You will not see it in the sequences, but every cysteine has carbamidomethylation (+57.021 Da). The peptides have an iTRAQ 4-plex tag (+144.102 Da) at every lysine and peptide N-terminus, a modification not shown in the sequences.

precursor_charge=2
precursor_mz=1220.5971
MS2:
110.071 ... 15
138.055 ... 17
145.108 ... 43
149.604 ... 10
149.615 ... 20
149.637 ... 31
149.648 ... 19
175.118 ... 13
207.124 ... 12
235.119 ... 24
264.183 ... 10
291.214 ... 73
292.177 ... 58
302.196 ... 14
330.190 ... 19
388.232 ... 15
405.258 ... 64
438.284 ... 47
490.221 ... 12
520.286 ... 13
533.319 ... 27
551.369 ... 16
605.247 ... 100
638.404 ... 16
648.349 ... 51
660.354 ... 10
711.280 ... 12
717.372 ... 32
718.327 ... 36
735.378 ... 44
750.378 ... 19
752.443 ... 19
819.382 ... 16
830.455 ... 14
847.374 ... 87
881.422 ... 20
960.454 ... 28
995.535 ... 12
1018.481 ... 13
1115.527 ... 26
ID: FIQDSIFGLCPHMTEDNK
Probability correct: 99%
Close rivals: none in contention
Monoisotopic mass: 2439.1806 Da
Precursor mass error: -0.4 ppm
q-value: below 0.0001
Protein match: Protein disulfide-isomerase A3 (Pdia3, P27773)
Location: 235-252
Organism: Mus musculus
Neutral mass: 2439.180 Da
Residues whose order the peaks leave open: I6-F7, G8-C10, T14-E15, D16-N17
Matched peaks:
- 291.21: y1
- 405.26: b2
- 292.18: b1
- 648.35: b4
- 735.38: b5
- 145.11: whole tag
- 717.37: b5-H2O
- 533.32: b3
- 1115.53: y8
- 235.12: internal PH
- 881.42: y6
- 750.38: y5
- 110.07: immonium H
- 388.23: y2-NH3
- 830.46: b6-H2O
- 520.29: y3
- 1018.48: y7
- 207.12: internal PH-CO
- 711.28: internal PHMTED
- 995.54: b7
- 264.18: a1

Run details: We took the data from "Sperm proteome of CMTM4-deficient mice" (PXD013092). Sample from Mus musculus. Sample details: material: sperm; itraq mix: Cmtm4 knockout and wild type. Proteolysis: trypsin. Instrument: Q Exactive.